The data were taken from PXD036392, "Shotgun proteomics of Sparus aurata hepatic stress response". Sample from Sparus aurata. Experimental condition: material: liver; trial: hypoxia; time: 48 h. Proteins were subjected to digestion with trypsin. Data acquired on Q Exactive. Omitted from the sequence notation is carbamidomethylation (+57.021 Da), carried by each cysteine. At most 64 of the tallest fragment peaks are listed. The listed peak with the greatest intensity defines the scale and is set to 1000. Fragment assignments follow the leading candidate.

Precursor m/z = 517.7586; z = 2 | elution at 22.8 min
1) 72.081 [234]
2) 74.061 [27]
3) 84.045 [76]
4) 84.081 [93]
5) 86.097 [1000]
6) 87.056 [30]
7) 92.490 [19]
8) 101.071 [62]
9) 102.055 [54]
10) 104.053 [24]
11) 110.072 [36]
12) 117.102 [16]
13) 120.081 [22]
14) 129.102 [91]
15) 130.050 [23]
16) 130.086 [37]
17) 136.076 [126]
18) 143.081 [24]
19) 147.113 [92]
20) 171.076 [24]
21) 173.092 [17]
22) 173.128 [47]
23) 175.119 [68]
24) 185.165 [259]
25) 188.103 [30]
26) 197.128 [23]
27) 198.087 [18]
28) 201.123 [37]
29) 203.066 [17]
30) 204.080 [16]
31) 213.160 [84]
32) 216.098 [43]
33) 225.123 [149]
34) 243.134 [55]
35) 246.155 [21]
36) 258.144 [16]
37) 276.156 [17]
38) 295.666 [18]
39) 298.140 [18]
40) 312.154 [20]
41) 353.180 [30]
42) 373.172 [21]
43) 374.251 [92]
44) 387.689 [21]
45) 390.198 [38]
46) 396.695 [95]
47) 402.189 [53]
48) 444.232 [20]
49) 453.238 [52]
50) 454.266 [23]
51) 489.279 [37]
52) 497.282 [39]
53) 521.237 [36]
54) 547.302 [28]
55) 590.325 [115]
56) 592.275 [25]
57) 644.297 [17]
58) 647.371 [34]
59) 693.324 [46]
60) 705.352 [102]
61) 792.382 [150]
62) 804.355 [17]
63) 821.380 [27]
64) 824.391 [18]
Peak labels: T immonium = 74.061; K-NH3 immonium = 84.081; L/I immonium = 86.097; a1 = 102.055; b1 = 130.050; LS-CO internal = 173.128; y1 = 175.119; LS internal = 201.123; SD internal = 203.066; b2-H2O = 225.123; b2 = 243.134; y2 = 246.155; y5^2 = 295.666; b3-H2O = 312.154; y6^2 = 353.180; y3 = 374.251; y7-H2O^2 = 387.689; y7^2 = 396.695; y8-H2O^2 = 444.232; y8^2 = 453.238; y4 = 489.279; y5 = 590.325; y6 = 705.352; y7 = 792.382
Putative IDs: {"(ac)-SLSDTDKAR": 0.99}
Mods: acetylation on the N-terminus
Chemical formula: C41H71N13O18
Cleavages seen: 8 of 8
Protein match: Alpha-1 globin (LOC115576217, Q19LH3)
Residues: 2-10
Organism: Sparus aurata
Precursor neutral mass: 1033.503 Da
Residues the ladder does not order: none